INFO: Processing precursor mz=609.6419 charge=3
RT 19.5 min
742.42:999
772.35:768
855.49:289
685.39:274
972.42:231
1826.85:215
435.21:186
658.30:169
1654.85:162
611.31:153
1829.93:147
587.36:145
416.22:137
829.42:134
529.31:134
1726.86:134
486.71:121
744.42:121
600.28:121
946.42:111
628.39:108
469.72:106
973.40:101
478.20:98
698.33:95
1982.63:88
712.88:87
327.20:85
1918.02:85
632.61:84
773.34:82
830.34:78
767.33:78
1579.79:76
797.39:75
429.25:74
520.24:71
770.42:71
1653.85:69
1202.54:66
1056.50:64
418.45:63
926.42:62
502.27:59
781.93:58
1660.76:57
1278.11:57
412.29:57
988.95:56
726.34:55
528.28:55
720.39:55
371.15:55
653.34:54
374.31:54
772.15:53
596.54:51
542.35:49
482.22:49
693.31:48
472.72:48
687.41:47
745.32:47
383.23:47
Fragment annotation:
416.22 y3
529.31 y4
628.39 y5
742.42 y7
855.49 y8
528.28 y10 2+
770.42 y14 2+
1654.85 y15
658.30 b6
772.35 b7
435.21 b8 2+
972.42 b9
486.71 b9 2+
600.28 b12 2+
478.20 b9-NH3 2+
1653.85 b16-H2O
327.20 internal-IGGV
Call: TADDRVNPCIGGVILFH
Estimated confidence: 99%
Chemical formula: C80H127N23O24S; Calculated monoisotopic mass: 1825.9145 Da; Intensity explained: 49%; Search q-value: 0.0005; Observed mass: 1825.904 Da

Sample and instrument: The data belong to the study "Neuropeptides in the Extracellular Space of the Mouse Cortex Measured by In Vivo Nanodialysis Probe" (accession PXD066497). Taxonomy: Mus musculus. There was no protease digestion in this experiment. Spectra from timsTOF Pro.